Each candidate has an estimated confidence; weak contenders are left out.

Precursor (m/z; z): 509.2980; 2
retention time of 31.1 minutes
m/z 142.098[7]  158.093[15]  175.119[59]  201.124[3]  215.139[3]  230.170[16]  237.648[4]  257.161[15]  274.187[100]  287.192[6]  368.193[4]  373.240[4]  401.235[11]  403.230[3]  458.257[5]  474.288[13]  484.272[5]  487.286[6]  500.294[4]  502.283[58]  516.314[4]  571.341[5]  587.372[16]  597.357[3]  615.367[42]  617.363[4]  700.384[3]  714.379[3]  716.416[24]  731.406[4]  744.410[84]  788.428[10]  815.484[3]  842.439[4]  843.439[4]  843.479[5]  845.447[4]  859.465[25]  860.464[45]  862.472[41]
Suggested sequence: (tmt)-GNTLEVR (99%)
Share of listed intensity explained: 75%
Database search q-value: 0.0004
Protein: Terribly reduced optic lobes, isoform BD (trol, A0ACD4DAU3)
Residues: 2938-2944
Measured neutral mass: 1016.581 Da
Residues the ladder does not order: none
Ions assigned: 274.187 y_2, 744.410 b_5, 175.119 y_1, 502.283 b_3, 615.367 b_4, 716.416 a_5, 587.372 a_4, 230.170 tag ion, 257.161 y_2-NH3, 158.093 y_1-NH3, 474.288 a_3, 401.235 b_2, 287.192 b_1, 843.479 b_6, 484.272 b_3-H2O, 617.363 y_5, 500.294 precursor-H2O^2+, 516.314 y_4, 731.406 y_6, 373.240 a_2, 597.357 b_4-H2O, 815.484 a_6, 215.139 int(TL), 403.230 y_3, 714.379 y_6-NH3

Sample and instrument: Taxonomy: Drosophila melanogaster. Digest: trypsin. Fragmentation by HCD; spectra measured on Orbitrap Fusion.